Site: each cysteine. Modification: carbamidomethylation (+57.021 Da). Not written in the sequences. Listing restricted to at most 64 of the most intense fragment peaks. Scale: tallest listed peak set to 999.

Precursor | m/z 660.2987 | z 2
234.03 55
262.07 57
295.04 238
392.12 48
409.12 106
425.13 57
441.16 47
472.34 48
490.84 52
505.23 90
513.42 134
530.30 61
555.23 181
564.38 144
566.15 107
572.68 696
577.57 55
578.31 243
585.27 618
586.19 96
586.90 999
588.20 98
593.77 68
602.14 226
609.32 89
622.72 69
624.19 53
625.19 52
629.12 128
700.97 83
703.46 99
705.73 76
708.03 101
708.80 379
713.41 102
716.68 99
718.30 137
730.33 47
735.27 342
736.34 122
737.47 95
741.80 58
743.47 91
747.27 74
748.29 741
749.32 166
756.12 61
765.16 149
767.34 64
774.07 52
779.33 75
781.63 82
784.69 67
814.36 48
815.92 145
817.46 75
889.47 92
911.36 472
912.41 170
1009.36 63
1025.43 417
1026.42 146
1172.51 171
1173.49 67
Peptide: DAREIYYNFE
Confidence: very strong, 99%
Molecular formula: C60H82N14O20
Theoretical neutral mass: 1318.5830 Da
Mass error: -0.1 ppm
Intensity explained: 54%
Bond coverage: 5 of 9
Taxon: Schizosaccharomyces pombe
Measured neutral mass: 1318.583 Da
Stretches of unproven order: D1-I5
Peaks accounted for: b9(2+) at 586.90, b6 at 748.29, b5 at 585.27, b7 at 911.36, b8 at 1025.43, y5 at 735.27, y2 at 295.04, y4-NH3 at 555.23, b9 at 1172.51, b7 M+1 at 912.41, b6 M+1 at 749.32, b8 M+1 at 1026.42, y5-NH3 at 718.30, b8(2+) at 513.42, y5 M+1 at 736.34, y3 at 409.12, b5 M+1 at 586.19, y9-H2O(2+) at 593.77, b9 M+1 at 1173.49, y3-NH3 at 392.12, b6-H2O at 730.33

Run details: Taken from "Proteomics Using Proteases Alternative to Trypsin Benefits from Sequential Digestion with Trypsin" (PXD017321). The origin of the sample is Schizosaccharomyces pombe OY26. Recorded for this sample: strain: oy26; material: whole cell lysate; extract: in-gel digest with AspN. Digestion protease: Asp-N. The fragmentation method was CID, and the measurements were made on LTQ Orbitrap Elite. MS2 resolution: low (0.5 m/z tolerance).